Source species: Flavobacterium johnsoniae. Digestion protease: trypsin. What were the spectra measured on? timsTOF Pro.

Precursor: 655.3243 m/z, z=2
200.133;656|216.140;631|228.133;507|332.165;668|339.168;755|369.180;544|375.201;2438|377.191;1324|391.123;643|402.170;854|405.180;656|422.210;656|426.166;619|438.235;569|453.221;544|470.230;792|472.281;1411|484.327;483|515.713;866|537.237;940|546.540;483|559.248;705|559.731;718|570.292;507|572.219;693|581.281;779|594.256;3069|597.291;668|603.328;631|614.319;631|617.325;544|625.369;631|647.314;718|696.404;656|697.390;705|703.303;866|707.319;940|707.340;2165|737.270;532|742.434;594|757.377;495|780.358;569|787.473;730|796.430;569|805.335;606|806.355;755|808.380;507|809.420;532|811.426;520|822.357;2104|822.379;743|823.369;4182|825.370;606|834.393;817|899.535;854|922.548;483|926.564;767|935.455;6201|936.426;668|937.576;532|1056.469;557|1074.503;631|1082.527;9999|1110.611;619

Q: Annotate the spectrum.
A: 1082.527: y9, 935.455: y8, 594.256: y5, 375.201: b3, 707.340: y6, 822.357: y7, 537.237: y4, 805.335: y7-NH3, 228.133: b2

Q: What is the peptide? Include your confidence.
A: NIFIDLGC[Carbamidomethyl]ETK (0.99)

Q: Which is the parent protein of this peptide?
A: Putative aminopeptidase FrvX (SAMN05444388_1213, A0A1M5VX48), residues 139 to 149 (shared; other genes: 1).

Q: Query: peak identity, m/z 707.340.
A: m/z 707.340 represents y6, namely the last 6 residues (LGCETK), charge 1+.